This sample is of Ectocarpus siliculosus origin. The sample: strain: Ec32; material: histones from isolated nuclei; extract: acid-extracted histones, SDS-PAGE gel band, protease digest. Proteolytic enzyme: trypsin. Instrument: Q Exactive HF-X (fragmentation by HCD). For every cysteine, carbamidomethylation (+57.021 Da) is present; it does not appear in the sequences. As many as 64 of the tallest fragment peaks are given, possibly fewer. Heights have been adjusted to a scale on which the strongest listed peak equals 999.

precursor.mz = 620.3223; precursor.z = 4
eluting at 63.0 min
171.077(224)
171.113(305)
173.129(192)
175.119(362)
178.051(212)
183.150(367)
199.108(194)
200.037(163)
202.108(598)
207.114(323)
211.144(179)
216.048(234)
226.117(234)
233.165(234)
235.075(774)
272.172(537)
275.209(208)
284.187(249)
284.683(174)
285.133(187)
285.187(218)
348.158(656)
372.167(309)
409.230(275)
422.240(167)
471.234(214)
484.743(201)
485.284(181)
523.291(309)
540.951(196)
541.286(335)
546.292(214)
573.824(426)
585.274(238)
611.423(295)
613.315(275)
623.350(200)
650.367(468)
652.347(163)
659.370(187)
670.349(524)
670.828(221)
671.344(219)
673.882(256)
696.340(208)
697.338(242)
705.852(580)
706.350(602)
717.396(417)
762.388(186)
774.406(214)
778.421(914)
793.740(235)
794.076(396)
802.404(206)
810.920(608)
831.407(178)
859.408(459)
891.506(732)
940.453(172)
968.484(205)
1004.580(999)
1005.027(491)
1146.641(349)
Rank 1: VSFHPQYWSTVSDEAKDLIKK - 90%
Modified residues: none; Mass error: +0.4 ppm; Matched intensity: 16%; Order not shown by the fragments: S2-H4, P5-Q6, S12-I19
Assigned peaks:
859.408	b7
573.824	y10++
717.396	y13++
794.076	y20+++ 13C
1146.641	y10
673.882	y12++
793.740	y20+++
471.234	b4
696.340	b6
275.209	y2
623.350	y11++